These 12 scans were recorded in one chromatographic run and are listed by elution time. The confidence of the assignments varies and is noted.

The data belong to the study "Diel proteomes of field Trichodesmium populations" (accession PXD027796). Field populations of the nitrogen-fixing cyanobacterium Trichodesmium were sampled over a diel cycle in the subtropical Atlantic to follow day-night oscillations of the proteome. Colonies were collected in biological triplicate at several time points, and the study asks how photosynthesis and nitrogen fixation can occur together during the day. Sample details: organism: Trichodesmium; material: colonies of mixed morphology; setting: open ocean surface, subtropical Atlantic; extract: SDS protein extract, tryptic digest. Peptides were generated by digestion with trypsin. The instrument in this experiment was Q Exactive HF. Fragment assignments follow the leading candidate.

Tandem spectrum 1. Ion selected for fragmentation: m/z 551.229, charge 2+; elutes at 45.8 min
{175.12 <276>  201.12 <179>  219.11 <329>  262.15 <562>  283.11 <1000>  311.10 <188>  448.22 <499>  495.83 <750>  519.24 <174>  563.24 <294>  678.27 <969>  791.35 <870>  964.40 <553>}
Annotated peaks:
mz,ion
175.12,y1
262.15,y2
283.11,a2
311.10,b2
448.22,y4
563.24,y5
678.27,y6
791.35,y7
Best hit: M(ox)YLDDGESR (99%)
PTMs: oxidation on M1
Intensity explained: 70%
Precursor neutral mass: 1100.443 Da

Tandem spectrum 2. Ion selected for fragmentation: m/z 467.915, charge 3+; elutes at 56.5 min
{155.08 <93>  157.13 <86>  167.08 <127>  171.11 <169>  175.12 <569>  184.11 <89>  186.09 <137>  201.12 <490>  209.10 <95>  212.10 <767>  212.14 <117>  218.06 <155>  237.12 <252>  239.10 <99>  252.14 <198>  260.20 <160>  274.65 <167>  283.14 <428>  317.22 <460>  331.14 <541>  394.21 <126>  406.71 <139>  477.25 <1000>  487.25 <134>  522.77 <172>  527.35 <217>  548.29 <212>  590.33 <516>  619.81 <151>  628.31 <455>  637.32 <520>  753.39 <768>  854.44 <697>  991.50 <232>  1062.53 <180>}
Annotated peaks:
mz,ion
171.11,internal GL
184.11,internal PN-CO
186.09,internal NA
209.10,internal AH
212.10,internal PN
218.06,internal C(cam)G
260.20,y2
274.65,b5^2
283.14,internal PNA
317.22,y3
331.14,internal IC(cam)G
394.21,b4-NH3
406.71,b7^2
477.25,y4
487.25,y8-H2O^2
522.77,y9-H2O^2
548.29,b5
590.33,y5
619.81,b11-NH3^2
628.31,b11^2
637.32,y11^2
753.39,y6
854.44,y7
991.50,y8
1062.53,y9
Best hit: KPNAHTYIC(cam)GLK (99%)
PTMs: carbamidomethylation on C9
Intensity explained: 79%
Precursor neutral mass: 1400.723 Da

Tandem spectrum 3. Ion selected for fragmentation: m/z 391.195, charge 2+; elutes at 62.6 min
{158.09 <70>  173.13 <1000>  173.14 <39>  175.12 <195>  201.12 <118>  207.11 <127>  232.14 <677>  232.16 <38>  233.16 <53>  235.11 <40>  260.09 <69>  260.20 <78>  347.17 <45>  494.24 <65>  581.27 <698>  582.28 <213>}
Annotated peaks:
mz,ion
158.09,y1-NH3
173.13,a2
175.12,y1
201.12,b2
207.11,internal SF-CO
232.14,y2
235.11,internal SF
347.17,y3
494.24,y4
581.27,y5
Best hit: SISFDGR (99%)
PTMs: none
Intensity explained: 86%
Precursor neutral mass: 780.375 Da

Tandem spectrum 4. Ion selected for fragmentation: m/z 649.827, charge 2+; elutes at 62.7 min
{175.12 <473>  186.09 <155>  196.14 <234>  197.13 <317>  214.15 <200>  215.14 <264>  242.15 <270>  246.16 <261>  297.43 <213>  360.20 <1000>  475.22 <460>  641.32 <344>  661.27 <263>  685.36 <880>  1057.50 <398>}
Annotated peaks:
mz,ion
175.12,y1
186.09,internal NA
214.15,a2
242.15,b2
246.16,y2
360.20,y3
475.22,y4
685.36,y6
1057.50,y10
Best hit: QLGSNNPLN(deam)NAR (90%); else QLGSNNPLNN(deam)AR (10%)
PTMs: deamidation on N9
Intensity explained: 71%
Precursor neutral mass: 1297.639 Da

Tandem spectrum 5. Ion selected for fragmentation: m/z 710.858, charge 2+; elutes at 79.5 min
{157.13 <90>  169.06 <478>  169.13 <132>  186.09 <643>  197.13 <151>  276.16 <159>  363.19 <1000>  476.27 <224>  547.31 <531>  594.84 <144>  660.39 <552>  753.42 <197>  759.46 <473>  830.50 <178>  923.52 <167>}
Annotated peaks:
mz,ion
169.06,b2-NH3
186.09,b2
276.16,y2
363.19,y3
476.27,y4
547.31,y5
660.39,y6
759.46,y7
830.50,y8
Best hit: GQNGSM(ox)AVLAISEK (99%)
PTMs: oxidation on M6
Intensity explained: 83%
Precursor neutral mass: 1419.701 Da

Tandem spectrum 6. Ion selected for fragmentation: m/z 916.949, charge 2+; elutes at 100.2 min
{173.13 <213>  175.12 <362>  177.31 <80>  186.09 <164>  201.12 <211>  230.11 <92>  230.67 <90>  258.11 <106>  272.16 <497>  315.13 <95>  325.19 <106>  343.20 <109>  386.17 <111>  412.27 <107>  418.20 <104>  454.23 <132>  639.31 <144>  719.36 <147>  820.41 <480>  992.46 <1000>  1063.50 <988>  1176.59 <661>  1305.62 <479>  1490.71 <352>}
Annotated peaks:
mz,ion
173.13,a2
201.12,b2
272.16,b3
325.19,b4-H2O
343.20,b4
639.31,b7-H2O
719.36,y6
820.41,y7
992.46,y9
1063.50,y10
1176.59,y11
1305.62,y12
1490.71,y14
Best hit: SLAAGQEIAGDTS(fo)TLQDK (45%); else SLAAGQEIAGDTST(fo)LQDK (35%)
Precursor neutral mass: 1831.883 Da

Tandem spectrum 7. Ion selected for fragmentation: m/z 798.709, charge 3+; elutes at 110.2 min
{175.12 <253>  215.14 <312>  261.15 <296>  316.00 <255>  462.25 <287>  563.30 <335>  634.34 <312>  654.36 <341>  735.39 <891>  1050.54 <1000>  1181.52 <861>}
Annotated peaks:
mz,ion
175.12,y1
462.25,y3
563.30,y4
634.34,y5
654.36,b6
735.39,y6
1050.54,b11
1181.52,y10
Best hit: RPDVVSPGGNAYGEEMTATC(pam)LR (40%)
Precursor neutral mass: 2393.105 Da

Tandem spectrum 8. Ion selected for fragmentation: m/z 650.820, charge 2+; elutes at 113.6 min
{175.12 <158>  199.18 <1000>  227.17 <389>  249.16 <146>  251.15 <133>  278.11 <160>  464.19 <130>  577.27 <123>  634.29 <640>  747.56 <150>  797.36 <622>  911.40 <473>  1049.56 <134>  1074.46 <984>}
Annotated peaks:
mz,ion
175.12,y1
199.18,a2
227.17,b2
278.11,internal YN
577.27,y4
634.29,y5
797.36,y6
911.40,y7
1074.46,y8
Best hit: LLYNYGVC(cam)E(me)R (80%)
Precursor neutral mass: 1299.625 Da

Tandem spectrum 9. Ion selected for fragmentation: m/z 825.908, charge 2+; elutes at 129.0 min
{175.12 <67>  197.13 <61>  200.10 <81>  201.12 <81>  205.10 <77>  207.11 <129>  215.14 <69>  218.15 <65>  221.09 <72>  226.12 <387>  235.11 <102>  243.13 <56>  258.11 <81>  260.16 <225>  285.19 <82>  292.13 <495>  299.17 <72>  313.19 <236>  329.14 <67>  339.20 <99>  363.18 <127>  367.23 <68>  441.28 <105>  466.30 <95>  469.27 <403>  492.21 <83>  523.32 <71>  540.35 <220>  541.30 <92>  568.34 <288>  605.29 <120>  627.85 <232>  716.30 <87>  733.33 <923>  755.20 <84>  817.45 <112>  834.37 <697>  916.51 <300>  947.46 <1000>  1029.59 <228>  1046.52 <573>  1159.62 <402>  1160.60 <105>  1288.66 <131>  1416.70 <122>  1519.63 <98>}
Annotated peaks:
mz,ion
197.13,internal LT-H2O
207.11,a2
215.14,internal LT
221.09,internal YG
235.11,b2
258.11,internal GAE
292.13,b3
492.21,b5
605.29,b6
716.30,y7-NH3
733.33,y7
817.45,b8
834.37,y8
947.46,y9
1046.52,y10
1159.62,y11
1288.66,y12
1416.70,y14
Best hit: AYGAELVLTPGS(fo)EGMK (70%)
Precursor neutral mass: 1649.801 Da

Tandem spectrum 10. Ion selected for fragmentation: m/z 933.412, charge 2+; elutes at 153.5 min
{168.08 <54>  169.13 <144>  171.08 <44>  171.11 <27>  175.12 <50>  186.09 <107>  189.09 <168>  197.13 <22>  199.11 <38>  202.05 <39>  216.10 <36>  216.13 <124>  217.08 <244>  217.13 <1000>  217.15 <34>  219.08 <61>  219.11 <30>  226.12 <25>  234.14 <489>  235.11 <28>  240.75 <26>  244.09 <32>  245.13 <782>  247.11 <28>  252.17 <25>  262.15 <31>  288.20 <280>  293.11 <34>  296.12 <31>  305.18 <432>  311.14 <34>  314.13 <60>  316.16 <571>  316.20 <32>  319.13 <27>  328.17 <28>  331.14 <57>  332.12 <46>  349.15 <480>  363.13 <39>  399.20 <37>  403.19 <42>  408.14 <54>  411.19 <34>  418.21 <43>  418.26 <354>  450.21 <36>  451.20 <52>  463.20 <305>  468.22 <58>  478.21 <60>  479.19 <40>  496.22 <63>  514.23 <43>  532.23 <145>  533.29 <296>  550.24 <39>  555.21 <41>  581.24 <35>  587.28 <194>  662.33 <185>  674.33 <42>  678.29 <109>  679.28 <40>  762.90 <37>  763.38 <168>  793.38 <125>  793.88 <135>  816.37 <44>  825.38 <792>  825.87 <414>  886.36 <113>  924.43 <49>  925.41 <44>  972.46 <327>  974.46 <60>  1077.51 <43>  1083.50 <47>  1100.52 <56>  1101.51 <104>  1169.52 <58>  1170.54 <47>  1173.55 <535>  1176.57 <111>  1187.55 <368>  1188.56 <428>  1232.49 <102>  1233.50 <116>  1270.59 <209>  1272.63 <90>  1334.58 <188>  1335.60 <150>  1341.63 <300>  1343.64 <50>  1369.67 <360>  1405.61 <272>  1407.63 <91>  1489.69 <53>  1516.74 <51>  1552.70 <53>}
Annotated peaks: none made
Best hit: unidentified
Precursor neutral mass: 1864.809 Da

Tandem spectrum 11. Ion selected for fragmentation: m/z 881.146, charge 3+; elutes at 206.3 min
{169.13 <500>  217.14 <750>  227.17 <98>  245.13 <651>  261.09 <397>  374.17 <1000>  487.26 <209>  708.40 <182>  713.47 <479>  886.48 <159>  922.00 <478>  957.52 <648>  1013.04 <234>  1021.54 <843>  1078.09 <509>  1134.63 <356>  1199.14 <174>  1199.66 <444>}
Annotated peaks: none made
Best hit: no confident match
Precursor neutral mass: 2640.416 Da

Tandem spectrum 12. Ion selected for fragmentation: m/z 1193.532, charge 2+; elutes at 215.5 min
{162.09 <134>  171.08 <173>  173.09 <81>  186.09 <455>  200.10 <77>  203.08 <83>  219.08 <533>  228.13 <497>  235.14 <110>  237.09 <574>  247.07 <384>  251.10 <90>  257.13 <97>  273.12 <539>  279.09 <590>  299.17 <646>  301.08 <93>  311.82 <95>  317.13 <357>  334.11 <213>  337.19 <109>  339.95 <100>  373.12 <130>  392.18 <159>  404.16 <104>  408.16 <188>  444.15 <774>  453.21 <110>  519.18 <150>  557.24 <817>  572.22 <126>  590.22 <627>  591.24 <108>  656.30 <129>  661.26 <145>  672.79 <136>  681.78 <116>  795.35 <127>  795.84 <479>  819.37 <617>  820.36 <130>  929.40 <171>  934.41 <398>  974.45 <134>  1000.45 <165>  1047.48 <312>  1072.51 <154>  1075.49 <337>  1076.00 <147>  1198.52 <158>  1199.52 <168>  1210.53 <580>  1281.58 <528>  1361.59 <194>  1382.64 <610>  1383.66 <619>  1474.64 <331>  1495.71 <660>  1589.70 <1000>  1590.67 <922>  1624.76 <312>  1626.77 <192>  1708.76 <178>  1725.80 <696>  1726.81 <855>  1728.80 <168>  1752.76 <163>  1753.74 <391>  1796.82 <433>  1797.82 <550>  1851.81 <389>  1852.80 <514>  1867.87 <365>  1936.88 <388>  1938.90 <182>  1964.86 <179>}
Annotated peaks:
mz,ion
219.08,a2
237.09,y2
247.07,b2
257.13,internal GQA
273.12,internal SGQ
299.17,internal INA
317.13,internal NAM
334.11,b3
373.12,b4-H2O
404.16,y4-H2O
519.18,b5
572.22,b6-H2O
590.22,b6
661.26,b7
934.41,y8
1047.48,y9
1210.53,y10
1281.58,y11
1382.64,y12
1495.71,y13
1589.70,b15
1624.76,y14
1708.76,y15-NH3
1725.80,y15
1726.81,y15 iso1
1752.76,b16
1796.82,y16
1797.82,y16 iso1
1851.81,b17
1852.80,b17 iso1
1867.87,y17
1964.86,b18
Best hit: DMSGQAATELTAYLDYVINAMS with a sodium ion in place of a proton (+21.982 Da); the site is not settled (90%)
Precursor neutral mass: 2385.049 Da